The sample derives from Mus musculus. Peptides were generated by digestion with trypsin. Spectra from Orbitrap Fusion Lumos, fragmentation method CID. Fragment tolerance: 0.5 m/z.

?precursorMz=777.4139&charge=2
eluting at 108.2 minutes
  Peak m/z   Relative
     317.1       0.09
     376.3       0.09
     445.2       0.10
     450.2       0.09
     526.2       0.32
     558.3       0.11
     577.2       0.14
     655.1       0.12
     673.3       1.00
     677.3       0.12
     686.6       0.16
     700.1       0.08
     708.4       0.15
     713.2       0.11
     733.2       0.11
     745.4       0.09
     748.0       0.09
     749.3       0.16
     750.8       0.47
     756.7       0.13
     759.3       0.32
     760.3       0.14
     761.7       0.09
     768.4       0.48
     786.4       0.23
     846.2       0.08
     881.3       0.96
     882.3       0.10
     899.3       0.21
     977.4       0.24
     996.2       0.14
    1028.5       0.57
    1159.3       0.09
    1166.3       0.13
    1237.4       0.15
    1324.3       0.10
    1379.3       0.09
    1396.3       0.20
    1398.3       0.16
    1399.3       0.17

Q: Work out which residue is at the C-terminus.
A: Arginine (R)

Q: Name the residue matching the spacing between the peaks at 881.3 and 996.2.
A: Peak-to-peak difference 114.9; matches aspartate (D), residue mass 115.0.

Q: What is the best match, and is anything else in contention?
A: [TMT6plex]-SAGLDLLEMYGR, probability 99%

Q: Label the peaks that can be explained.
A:
673.3	b_5
881.3	y_7
1028.5	b_8
526.2	y_4
786.4	b_6
899.3	b_7
1237.4	y_11
996.2	y_8
1166.3	y_10
655.1	y_5
558.3	b_4
445.2	b_3
882.3	y_7 13C
317.1	b_1
1379.3	b_11
1159.3	b_9

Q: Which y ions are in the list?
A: y4, y5, y7, y8, y10 and y11.